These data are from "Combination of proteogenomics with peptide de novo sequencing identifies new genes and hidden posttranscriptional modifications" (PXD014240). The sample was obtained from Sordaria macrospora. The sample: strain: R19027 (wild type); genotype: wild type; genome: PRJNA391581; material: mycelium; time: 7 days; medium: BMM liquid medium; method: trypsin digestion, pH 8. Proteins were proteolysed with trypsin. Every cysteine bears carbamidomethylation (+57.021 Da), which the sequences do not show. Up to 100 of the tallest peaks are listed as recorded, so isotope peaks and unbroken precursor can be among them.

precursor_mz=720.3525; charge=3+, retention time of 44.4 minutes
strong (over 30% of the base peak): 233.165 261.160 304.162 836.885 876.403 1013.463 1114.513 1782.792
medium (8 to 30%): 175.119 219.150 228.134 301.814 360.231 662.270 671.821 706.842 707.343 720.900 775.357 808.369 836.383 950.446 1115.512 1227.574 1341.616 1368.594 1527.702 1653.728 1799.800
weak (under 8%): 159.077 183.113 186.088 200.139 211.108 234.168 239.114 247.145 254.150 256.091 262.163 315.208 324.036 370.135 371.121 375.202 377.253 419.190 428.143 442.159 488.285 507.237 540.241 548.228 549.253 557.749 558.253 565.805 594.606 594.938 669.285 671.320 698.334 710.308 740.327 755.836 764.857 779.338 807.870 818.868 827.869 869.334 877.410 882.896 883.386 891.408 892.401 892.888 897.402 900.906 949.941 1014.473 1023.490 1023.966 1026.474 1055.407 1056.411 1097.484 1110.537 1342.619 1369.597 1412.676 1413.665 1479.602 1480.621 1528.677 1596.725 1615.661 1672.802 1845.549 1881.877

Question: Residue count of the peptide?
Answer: Peptide length = 19 residues.

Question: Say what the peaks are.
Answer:
| m/z | ion |
|---|---|
| 175.119 | y1+ |
| 186.088 | int. QG |
| 200.139 | int. VQ-CO |
| 219.150 | int. FV-CO |
| 228.134 | int. VQ |
| 233.165 | a2+ |
| 234.168 | a2+ isotope |
| 239.114 | int. TH |
| 247.145 | int. FV |
| 261.160 | b2+ |
| 262.163 | b2+ isotope |
| 304.162 | y2+ |
| 360.231 | b3+ |
| 375.202 | int. FVQ |
| 419.190 | y3+ |
| 488.285 | b4+ |
| 507.237 | y8++ |
| 548.228 | y4+ |
| 549.253 | y9-NH3++ |
| 557.749 | y9++ |
| 662.270 | y5+ |
| 671.320 | y11++ |
| 698.334 | y12-NH3++ |
| 706.842 | y12++ |
| 755.836 | y13-NH3++ |
| 775.357 | y6+ |
| 807.870 | y14++ |
| 827.869 | y15-NH3++ |
| 836.383 | y15++ |
| 876.403 | y7+ |
| 877.410 | y7+ isotope |
| 891.408 | y16-H2O++ |
| 949.941 | y17++ |
| 1013.463 | y8+ |
| 1014.473 | y8+ isotope |
| 1023.490 | y18++ |
| 1097.484 | y9-NH3+ |
| 1114.513 | y9+ |
| 1115.512 | y9+ isotope |
| 1227.574 | y10+ |
| 1341.616 | y11+ |
| 1342.619 | y11+ isotope |
| 1412.676 | y12+ |
| 1527.702 | y13+ |
| 1596.725 | y14-H2O+ |
| 1653.728 | y15-H2O+ |
| 1782.792 | y16-NH3+ |
| 1799.800 | y16+ |
| 1881.877 | y17-NH3+ |

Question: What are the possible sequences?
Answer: IFVQGSN[Deamidated]ANITHTINEDER - 98%

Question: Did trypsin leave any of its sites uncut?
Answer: Zero.

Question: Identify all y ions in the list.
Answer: y1, y2, y3, y4, y5, y6, y7, y8, y9, y10, y11, y12, y13, y14, y15, y16, y17 and y18.

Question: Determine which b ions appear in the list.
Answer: b2, b3 and b4.